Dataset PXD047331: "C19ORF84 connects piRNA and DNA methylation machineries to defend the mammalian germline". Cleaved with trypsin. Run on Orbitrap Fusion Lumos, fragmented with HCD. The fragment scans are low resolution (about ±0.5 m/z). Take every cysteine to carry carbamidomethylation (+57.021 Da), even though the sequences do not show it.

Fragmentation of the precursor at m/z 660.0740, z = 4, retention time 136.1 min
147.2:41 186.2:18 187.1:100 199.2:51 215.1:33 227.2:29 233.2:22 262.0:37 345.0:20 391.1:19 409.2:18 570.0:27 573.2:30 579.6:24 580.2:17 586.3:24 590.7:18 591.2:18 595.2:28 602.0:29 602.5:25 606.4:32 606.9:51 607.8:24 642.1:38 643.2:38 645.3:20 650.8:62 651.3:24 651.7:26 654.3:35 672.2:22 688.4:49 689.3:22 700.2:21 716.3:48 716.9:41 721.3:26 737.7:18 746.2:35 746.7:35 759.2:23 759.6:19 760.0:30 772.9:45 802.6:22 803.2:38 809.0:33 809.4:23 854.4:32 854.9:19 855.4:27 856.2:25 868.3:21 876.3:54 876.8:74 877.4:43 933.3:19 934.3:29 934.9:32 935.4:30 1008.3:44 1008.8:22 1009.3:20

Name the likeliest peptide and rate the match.
DVFNM(+15.99)FCYLGPHLSHDPILFAK [0.99]

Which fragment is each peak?
a(2) (187.1), b(16)^3+ (650.8), y(6) (688.4), y(13)^2+ (716.3), y(14)^2+ (772.9), y(17)^2+ (1008.3), y(1) (147.2), y(7) (803.2), b(2) (215.1), y(16)^2+ (934.9), y(15)^2+ (854.4), y(6) 13C (689.3), y(19)^3+ (759.6), y(5) (591.2)